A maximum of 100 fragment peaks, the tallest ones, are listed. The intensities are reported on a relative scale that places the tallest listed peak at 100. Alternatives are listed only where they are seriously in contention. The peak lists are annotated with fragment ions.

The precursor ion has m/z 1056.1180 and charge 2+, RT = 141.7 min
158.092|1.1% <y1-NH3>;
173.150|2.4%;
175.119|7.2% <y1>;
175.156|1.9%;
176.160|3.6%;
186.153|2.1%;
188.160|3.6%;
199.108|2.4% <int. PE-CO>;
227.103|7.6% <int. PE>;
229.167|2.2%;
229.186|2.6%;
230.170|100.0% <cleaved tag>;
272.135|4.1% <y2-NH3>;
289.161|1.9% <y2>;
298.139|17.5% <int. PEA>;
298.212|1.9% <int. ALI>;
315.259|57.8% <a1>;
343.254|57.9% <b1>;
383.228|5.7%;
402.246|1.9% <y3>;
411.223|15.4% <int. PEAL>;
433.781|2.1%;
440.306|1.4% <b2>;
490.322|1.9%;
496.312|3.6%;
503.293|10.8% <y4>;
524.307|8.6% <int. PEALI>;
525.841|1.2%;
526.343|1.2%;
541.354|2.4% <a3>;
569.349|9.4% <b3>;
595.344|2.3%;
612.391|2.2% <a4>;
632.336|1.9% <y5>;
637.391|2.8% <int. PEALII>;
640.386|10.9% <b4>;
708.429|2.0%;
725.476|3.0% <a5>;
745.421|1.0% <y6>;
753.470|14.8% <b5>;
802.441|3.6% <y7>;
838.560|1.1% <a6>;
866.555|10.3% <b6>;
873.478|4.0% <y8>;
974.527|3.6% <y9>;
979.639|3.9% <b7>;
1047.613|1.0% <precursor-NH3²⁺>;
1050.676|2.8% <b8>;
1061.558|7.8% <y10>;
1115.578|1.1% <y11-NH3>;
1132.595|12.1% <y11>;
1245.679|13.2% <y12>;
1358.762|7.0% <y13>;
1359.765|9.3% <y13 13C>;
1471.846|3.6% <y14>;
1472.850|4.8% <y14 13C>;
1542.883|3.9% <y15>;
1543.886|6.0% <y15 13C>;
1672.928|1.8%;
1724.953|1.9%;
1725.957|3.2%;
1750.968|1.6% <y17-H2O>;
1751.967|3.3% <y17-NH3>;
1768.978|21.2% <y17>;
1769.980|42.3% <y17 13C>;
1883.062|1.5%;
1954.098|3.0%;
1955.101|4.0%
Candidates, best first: {"(tmt)-IPEALIIASTAGIETLNR": "99%"}
Modifications: a TMT 6/10/11-plex tag on the N-terminus; Formula: C91[13C]4H164N23[15N]O29; Precursor error: +0.7 ppm; Bond coverage: 17 of 17; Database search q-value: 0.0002; Source protein: Protein transport protein Sec31A (Sec31, A0A0B4LEZ1); Residues: 587-604; Neutral mass: 2110.221 Da; Order not fixed by the main ion series: none

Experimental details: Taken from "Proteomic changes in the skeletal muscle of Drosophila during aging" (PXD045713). Species: Drosophila melanogaster. Digest: trypsin. Fragmentation: HCD; instrument: Orbitrap Fusion.